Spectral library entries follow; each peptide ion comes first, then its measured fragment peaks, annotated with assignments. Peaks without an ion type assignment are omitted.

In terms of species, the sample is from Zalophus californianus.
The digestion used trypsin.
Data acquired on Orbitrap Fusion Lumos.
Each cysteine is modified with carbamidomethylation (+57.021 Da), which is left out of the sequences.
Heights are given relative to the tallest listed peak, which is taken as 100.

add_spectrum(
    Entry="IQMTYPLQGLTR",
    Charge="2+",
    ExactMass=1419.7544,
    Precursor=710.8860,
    peakList=[(136.076, 23, "Y immonium"), (143.118, 10, "internal GL-CO"), (158.093, 13, "y1-NH3"), (171.114, 7, "internal GL"), (175.120, 22, "y1"), (186.088, 10, "internal QG"), (225.124, 13, "b2-NH3"), (233.095, 5, "internal MT"), (242.151, 53, "b2"), (339.204, 5, "internal PLQ"), (373.193, 6, "b3"), (446.273, 7, "y4"), (456.231, 5, "b4-H2O"), (574.333, 6, "y5"), (645.339, 7, "y11-H2O²⁺"), (687.418, 5, "y6"), (767.446, 6, "y7-NH3"), (784.471, 100, "y7"), (947.534, 31, "y8"), (1048.583, 43, "y9"), (1162.600, 5, "y10-NH3"), (1179.624, 81, "y10")]
)
Estimated confidence: confident

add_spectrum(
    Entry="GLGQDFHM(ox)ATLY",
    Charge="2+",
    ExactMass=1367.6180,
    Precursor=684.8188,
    peakList=[(120.080, 50, "F immonium"), (136.075, 50, "Y immonium"), (143.117, 100, "a2"), (171.112, 41, "b2"), (182.081, 47, "y1"), (228.135, 9, "b3"), (295.165, 23, "y2"), (400.161, 9, "internal DFH"), (755.346, 14, "b7"), (909.420, 10, "b9-CH4SO"), (973.420, 11, "b9"), (1010.469, 21, "b10-CH4SO"), (1056.452, 25, "b10-H2O"), (1074.466, 22, "b10")]
)
Estimated confidence: confident

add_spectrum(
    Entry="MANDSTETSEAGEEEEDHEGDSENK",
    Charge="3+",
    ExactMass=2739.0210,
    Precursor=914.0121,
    peakList=[(175.089, 100, "a2"), (186.087, 13, "internal AN"), (187.071, 15, "internal GE"), (202.082, 12, "internal ND-CO"), (203.084, 63, "b2"), (203.104, 12, "internal TE-CO"), (217.081, 21, "internal SE"), (230.077, 52, "internal ND"), (231.097, 18, "internal TE"), (244.129, 14, "y2-NH3"), (261.156, 64, "y2"), (288.118, 14, "y5-NH3²⁺"), (301.114, 40, "internal AND"), (317.125, 26, "b3"), (332.145, 12, "internal TET"), (382.135, 14, "internal EDH"), (432.153, 28, "b4"), (477.230, 74, "y4"), (519.185, 13, "b5"), (649.279, 67, "y6"), (709.274, 15, "y12²⁺"), (778.320, 44, "y7"), (802.302, 36, "y14²⁺"), (829.311, 17, "y15-NH3²⁺"), (837.816, 40, "y15²⁺"), (893.345, 14, "y16-H2O²⁺"), (902.336, 28, "y16²⁺"), (936.849, 13, "y17-H2O²⁺"), (945.858, 45, "y17²⁺"), (987.379, 13, "y18-H2O²⁺"), (996.378, 56, "y18²⁺"), (1030.404, 45, "y9"), (1052.399, 22, "y19-NH3²⁺"), (1060.907, 20, "y19²⁺"), (1111.430, 13, "y20²⁺"), (1154.941, 22, "y21²⁺"), (1159.444, 35, "y10"), (1270.484, 15, "y11-H2O"), (1271.459, 19, "y11-NH3"), (1288.491, 37, "y11"), (1399.524, 19, "y12-H2O"), (1417.523, 40, "y12"), (1528.557, 16, "y13-H2O"), (1546.573, 20, "y13"), (1585.564, 17, "y14-H2O"), (1603.594, 72, "y14"), (1674.624, 46, "y15"), (1890.719, 12, "y17")]
)
Estimated confidence: probable

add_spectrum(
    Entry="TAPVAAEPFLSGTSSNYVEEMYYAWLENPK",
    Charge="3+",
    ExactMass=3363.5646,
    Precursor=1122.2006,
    peakList=[(159.091, 14, "W immonium"), (169.133, 30, "internal PV-CO"), (173.092, 10, "b2"), (197.128, 33, "internal PV"), (201.124, 10, "internal LS"), (217.134, 13, "internal PF-CO"), (226.155, 16, "y2-H2O"), (229.118, 12, "internal VE"), (243.133, 10, "internal LE"), (244.165, 75, "y2"), (245.129, 14, "internal PF"), (259.092, 15, "internal EE"), (268.166, 51, "internal APV"), (270.145, 16, "b3"), (299.139, 10, "internal YY-CO"), (327.134, 11, "internal YY"), (339.203, 24, "internal APVA"), (341.182, 27, "y3-NH3"), (358.209, 100, "y3"), (422.240, 20, "b5-H2O"), (440.250, 24, "b5"), (468.245, 61, "internal PVAAE"), (487.252, 52, "y4"), (493.276, 26, "b6-H2O"), (511.286, 26, "b6"), (600.334, 59, "y5"), (622.319, 36, "b7-H2O"), (640.328, 47, "b7"), (786.412, 80, "y6"), (857.450, 66, "y7"), (884.448, 13, "b9"), (997.531, 21, "b10"), (1009.458, 10, "y16-H2O²⁺"), (1020.511, 73, "y8"), (1084.570, 10, "b11"), (1183.574, 65, "y9"), (1314.617, 27, "y10"), (1443.670, 21, "y11"), (1572.700, 42, "y12"), (1671.773, 19, "y13")]
)
Estimated confidence: confident

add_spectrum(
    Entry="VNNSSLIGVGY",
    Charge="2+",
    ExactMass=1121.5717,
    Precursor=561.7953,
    peakList=[(136.075, 40, "Y immonium"), (182.081, 70, "y1"), (214.118, 13, "b2"), (239.102, 100, "y2"), (270.181, 5, "internal IGV"), (377.182, 10, "y4-H2O"), (597.301, 6, "b6-H2O"), (598.287, 7, "b6-NH3"), (615.310, 7, "b6"), (768.390, 9, "b8-NH3"), (785.412, 6, "b8")]
)
Estimated confidence: confident